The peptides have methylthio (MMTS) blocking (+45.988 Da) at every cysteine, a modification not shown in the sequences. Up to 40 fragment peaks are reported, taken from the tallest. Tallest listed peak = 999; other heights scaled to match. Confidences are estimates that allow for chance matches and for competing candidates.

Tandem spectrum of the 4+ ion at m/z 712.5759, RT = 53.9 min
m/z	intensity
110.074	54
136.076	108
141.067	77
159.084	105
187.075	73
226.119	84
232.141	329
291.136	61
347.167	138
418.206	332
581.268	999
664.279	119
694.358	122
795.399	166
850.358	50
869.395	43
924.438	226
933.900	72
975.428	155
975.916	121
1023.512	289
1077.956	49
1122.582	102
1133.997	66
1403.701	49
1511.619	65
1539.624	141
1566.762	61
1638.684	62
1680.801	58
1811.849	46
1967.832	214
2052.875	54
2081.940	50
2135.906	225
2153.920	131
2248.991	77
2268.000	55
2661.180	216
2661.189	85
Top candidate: ADPQWHDWMNYSGHVVETIYADGR (prob. 90%)
Mods: none; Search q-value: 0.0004; Organism: Trypanosoma brucei; Measured neutral mass: 2846.274 Da; Order taken from the database: A1-D2, P3-D7, S12-H14, G23-R24
Peak identities: y2 +GR 232.141; y3 +D 347.167; y4 +A 418.206; y5 +Y 581.268; y5^2 291.136; y6 +I 694.358; y7 +T 795.399; y8 +E 924.438; y9 +V 1023.512; y10 +V 1122.582; y13 +SGH 1403.701; y14 +Y 1566.762; y15 +N 1680.801; y16 +M 1811.849; y22 2661.189; b2 +AD 187.075; b7 850.358; b17 2052.875; b18 +T 2153.920; b19^2 +I 1133.997; b18-H2O 2135.906; b19-H2O 2248.991; int. PQ 226.119; int. PQWHD 664.279; immonium H 110.074; immonium Y 136.076

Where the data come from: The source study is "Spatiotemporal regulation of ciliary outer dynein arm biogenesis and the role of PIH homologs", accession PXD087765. Sample from Trypanosoma brucei. Sample details: genotype: PIH1D1 RNAi knockdown. The proteins were cleaved with trypsin. MS instrument: TripleTOF 5600.